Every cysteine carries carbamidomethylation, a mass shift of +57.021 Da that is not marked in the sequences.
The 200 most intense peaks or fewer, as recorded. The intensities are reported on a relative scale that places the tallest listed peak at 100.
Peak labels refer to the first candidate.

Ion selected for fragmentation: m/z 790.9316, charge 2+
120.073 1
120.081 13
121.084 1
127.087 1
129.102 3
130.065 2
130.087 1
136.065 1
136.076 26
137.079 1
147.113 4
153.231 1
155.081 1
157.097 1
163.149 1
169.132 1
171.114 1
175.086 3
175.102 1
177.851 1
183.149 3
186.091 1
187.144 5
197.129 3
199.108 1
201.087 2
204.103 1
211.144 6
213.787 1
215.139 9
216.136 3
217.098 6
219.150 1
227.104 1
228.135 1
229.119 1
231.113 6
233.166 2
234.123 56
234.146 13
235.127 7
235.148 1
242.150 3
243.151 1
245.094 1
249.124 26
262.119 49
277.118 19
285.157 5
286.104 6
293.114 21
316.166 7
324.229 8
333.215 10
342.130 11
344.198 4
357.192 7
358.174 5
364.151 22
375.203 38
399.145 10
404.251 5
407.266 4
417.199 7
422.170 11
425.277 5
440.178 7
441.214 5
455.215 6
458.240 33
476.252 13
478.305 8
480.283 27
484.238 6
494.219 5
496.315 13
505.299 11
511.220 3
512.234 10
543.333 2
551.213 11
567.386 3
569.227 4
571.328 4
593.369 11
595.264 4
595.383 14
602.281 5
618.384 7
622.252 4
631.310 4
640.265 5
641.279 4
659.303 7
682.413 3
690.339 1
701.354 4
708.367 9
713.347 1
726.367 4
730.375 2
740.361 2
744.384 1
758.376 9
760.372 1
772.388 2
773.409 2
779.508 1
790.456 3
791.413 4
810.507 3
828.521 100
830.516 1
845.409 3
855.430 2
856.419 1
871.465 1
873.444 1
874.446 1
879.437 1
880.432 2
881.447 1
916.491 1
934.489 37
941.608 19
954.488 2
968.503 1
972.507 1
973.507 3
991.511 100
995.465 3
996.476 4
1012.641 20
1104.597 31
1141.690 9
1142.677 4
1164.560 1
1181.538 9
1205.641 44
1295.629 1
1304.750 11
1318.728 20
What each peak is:
* 147.113 = y1
* 234.146 = y2
* 333.215 = y3
* 404.251 = y4
* 505.299 = y5
* 618.384 = y6
* 828.521 = y8
* 941.608 = y9
* 1012.641 = y10
* 1141.690 = y11
* 1304.750 = y12
* 277.118 = b2
* 440.178 = b3
* 569.227 = b4
* 640.265 = b5
* 129.102 = y1-H2O
* 130.087 = y1-NH3
* 216.136 = y2-H2O
* 810.507 = y8-H2O
* 422.170 = b3-H2O
* 551.213 = b4-H2O
* 622.252 = b5-H2O
* 249.124 = a2
* 324.229 = int IPL
* 364.151 = int YEA
* 425.277 = int PLLT
* 496.315 = int PLLTA
* 511.220 = int FYEA
* 595.383 = int PLLTAV
* 120.081 = immonium F
* 136.076 = immonium Y
* 121.084 = immonium F isotope
* 137.079 = immonium Y isotope
* 235.148 = y2 isotope
Putative peptide: EFYEAIPLLTAVSK, probability 0.75 or EFYEAIPLITAVSK, probability 0.25
Mass alone cannot separate the I and L versions.
Measured neutral mass: 1579.849 Da

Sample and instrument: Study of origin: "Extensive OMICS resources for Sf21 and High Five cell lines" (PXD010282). The study covers Spodoptera frugiperda and Trichoplusia ni. Recorded for this sample: strain: High Five; material: cells; extract: tryptic peptides, high pH reversed-phase prefractionated; method: MaxQuant Andromeda peak list, HCD FTMS. Proteins were cut into peptides with trypsin. The software merged each recognised isotope cluster into one peak at charge 1.